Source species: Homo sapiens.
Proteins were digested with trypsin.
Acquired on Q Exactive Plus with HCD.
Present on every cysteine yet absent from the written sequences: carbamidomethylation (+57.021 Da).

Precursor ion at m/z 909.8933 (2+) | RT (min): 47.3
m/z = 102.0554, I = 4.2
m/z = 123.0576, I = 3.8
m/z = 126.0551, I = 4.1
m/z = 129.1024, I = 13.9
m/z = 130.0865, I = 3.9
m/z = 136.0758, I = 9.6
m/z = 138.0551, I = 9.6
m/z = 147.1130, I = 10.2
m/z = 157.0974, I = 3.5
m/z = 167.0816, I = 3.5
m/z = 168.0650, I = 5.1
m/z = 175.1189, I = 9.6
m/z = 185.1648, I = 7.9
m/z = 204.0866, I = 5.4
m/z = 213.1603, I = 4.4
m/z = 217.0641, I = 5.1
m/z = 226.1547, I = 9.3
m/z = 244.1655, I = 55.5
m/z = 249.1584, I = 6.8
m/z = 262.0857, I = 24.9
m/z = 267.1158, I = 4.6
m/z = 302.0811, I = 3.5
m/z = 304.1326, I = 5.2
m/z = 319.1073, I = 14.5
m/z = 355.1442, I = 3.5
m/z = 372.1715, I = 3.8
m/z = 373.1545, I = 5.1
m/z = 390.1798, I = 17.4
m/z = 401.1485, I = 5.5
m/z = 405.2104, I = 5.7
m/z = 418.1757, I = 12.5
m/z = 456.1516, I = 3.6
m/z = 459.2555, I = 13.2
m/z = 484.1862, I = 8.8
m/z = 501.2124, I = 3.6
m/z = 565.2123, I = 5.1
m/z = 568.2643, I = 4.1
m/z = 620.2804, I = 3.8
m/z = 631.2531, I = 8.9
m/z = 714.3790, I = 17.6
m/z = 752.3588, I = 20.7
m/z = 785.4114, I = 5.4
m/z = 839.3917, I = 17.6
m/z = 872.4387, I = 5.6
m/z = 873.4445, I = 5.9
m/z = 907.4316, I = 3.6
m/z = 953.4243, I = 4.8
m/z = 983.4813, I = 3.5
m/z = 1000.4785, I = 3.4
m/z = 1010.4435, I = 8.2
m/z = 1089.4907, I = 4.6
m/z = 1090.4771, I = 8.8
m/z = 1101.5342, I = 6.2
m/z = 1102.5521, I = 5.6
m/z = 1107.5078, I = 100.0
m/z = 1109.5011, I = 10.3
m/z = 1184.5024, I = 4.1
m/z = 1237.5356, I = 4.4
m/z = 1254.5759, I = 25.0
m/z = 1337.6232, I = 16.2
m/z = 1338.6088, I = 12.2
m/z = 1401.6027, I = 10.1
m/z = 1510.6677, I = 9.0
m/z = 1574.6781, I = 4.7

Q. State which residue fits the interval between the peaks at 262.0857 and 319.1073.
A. The two peaks differ by 57.0216; this matches glycine (G), residue mass 57.0215.

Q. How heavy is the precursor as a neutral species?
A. First m/z − 1.00728, then × 2: 1817.772 Da.

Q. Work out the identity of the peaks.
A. y1+ +R at 175.1189, y3+ +TE at 405.2104, y6+ +PSY at 752.3588, y7+ +S at 839.3917, y8+ +N at 953.4243, y9+ +G at 1010.4435, y10+ +P at 1107.5078, y11+ +F at 1254.5759, y12+ +M[Oxidation] at 1401.6027, b2+ +M[Oxidation]N at 262.0857, b3+ +G at 319.1073, b4+ +V at 418.1757, b5+ +M[Oxidation] at 565.2123, y10-H2O+ at 1089.4907, y10-NH3+ at 1090.4771, y11-NH3+ at 1237.5356, b3-NH3+ at 302.0811, b4-NH3+ at 401.1485, b5-CH4SO+ at 501.2124, a4+ at 390.1798, int. GV-CO at 129.1024, int. GV at 157.0974, int. GVM[Oxidation] at 304.1326, imm. E at 102.0554, imm. Y at 136.0758

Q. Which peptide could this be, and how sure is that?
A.
#1 M[Oxidation]NGVM[Oxidation]FPGNSPSYTER (99%)